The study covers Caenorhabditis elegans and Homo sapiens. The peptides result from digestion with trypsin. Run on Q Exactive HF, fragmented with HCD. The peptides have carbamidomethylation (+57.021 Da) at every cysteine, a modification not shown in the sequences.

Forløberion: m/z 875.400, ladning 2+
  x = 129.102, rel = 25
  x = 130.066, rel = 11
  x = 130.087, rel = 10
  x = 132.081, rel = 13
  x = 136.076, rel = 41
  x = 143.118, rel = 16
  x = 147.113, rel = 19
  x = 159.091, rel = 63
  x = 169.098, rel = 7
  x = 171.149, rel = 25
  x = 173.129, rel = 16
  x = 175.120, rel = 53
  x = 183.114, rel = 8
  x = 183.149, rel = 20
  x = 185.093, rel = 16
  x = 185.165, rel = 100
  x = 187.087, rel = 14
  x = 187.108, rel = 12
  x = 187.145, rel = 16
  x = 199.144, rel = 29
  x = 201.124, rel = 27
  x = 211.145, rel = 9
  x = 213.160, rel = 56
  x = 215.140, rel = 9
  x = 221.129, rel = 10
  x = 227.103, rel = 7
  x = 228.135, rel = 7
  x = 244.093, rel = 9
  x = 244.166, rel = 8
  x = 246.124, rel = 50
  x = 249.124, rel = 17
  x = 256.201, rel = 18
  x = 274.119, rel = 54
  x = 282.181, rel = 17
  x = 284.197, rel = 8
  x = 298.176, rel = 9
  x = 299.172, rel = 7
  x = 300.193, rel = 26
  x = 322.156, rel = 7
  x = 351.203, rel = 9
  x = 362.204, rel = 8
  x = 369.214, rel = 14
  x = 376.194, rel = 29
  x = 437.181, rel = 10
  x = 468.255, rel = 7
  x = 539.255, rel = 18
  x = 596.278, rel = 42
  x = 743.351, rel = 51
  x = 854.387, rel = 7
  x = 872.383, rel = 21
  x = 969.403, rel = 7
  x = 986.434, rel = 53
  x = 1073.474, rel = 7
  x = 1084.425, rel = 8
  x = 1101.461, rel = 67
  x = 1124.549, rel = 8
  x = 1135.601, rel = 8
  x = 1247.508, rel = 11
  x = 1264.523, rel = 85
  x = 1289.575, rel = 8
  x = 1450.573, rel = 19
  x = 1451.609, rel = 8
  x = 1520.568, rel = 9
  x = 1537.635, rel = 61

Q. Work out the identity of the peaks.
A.
175.12 → y1+ +R
376.19 → y3+ +SN
539.26 → y4+ +Y
596.28 → y5+ +G
743.35 → y6+ +F
872.38 → y7+ +E
986.43 → y8+ +N
1101.46 → y9+ +D
1264.52 → y10+ +Y
1537.64 → y12+ +SW
213.16 → b2+ +LV
300.19 → b3+ +S
854.39 → y7-H2O+
969.40 → y8-NH3+
1084.43 → y9-NH3+
1247.51 → y10-NH3+
282.18 → b3-H2O+
468.26 → b4-H2O+
185.17 → a2+
169.10 → int. VS-H2O
187.11 → int. VS
244.09 → int. NE
246.12 → int. SW-CO
274.12 → int. SW
437.18 → int. SWY
136.08 → immonium Y
159.09 → immonium W

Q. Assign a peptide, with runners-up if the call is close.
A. LVSWYDNEFGYSNR
Reliability: very high, 99%